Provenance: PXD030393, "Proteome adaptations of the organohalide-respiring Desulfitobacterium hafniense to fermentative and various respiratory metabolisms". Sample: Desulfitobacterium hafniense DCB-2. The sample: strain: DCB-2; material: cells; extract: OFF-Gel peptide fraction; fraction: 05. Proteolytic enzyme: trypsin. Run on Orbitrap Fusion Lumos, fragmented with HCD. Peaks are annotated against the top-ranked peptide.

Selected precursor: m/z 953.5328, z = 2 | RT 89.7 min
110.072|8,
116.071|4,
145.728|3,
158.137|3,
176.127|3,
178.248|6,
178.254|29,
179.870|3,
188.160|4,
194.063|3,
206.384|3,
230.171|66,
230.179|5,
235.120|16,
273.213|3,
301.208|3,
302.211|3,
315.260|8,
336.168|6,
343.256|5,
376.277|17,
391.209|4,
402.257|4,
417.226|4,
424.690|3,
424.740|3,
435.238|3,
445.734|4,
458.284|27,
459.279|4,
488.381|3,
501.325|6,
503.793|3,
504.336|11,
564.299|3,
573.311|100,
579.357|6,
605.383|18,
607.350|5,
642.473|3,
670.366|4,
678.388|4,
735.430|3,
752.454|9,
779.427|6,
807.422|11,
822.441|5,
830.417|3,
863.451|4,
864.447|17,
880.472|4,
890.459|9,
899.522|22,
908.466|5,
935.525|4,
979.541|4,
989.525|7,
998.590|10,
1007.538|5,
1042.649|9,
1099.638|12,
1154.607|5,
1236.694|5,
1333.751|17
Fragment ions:
| m/z | ion |
|---|---|
| 573.311 | b3 |
| 230.171 | intact tag |
| 458.284 | b2 |
| 899.522 | y5 |
| 605.383 | y3 |
| 1333.751 | y9 |
| 376.277 | y1 |
| 235.120 | internal PH |
| 1099.638 | y7 |
| 807.422 | b5 |
| 504.336 | y2 |
| 998.590 | y6 |
| 890.459 | b6-H2O |
| 752.454 | y4 |
| 110.072 | H immonium |
| 315.260 | a1 |
| 989.525 | b7-H2O |
| 779.427 | a5 |
| 336.168 | internal PHT |
| 1154.607 | b8 |
| 908.466 | b6 |
| 343.256 | b1 |
| 1236.694 | y8 |
| 1007.538 | b7 |
| 979.541 | a7 |
| 880.472 | a6 |
| 670.366 | b4 |
| 445.734 | b6-H2O++ |
| 735.430 | y4-NH3 |
| 435.238 | internal PHTV |
Best match: [TMT6plex]-LDDPHTVFFTQK[TMT6plex]
Probability: 99%
Elemental formula: C83[13C]8H138N18[15N]2O24; Calculated mass: 1905.0402 Da; Matched intensity: 71%; Backbone bonds with an ion: 11 of 11; Protein match: Carboxyl-terminal protease (Dhaf_4427, B8FVN0); Protein positions: 76-87; Taxon: Desulfitobacterium hafniense; Neutral mass: 1905.051 Da; Residues whose order the peaks leave open: none